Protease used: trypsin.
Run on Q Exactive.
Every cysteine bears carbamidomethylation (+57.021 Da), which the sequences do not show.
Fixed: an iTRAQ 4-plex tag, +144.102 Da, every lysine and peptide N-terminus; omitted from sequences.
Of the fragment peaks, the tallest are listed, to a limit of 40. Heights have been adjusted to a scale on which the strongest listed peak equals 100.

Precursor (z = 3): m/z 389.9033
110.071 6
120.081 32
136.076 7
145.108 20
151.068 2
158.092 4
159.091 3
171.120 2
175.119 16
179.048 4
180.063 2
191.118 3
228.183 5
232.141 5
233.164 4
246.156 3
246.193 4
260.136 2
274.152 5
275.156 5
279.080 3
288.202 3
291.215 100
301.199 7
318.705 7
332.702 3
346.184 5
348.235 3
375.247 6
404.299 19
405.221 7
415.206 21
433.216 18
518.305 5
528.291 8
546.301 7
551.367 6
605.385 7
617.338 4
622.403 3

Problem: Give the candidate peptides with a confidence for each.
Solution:
#1 SNSLAFIK - 0.99

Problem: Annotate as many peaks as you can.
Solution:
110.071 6 ?
120.081 32 imm. F
136.076 7 ?
145.108 20 tag ion
151.068 2 ?
158.092 4 ?
159.091 3 ?
171.120 2 ?
175.119 16 ?
179.048 4 ?
180.063 2 ?
191.118 3 ?
228.183 5 ?
232.141 5 b1
233.164 4 ?
246.156 3 ?
246.193 4 ?
260.136 2 ?
274.152 5 ?
275.156 5 ?
279.080 3 ?
288.202 3 ?
291.215 100 y1
301.199 7 ?
318.705 7 ?
332.702 3 ?
346.184 5 b2
348.235 3 ?
375.247 6 ?
404.299 19 y2
405.221 7 a3
415.206 21 b3-H2O
433.216 18 b3
518.305 5 a4
528.291 8 b4-H2O
546.301 7 b4
551.367 6 y3
605.385 7 ?
617.338 4 b5
622.403 3 y4

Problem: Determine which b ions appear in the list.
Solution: b1, b2, b3, b4 and b5.

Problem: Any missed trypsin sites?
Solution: None present.

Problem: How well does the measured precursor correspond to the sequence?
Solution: Error in ppm: -1.9 (calculated m/z 389.9040).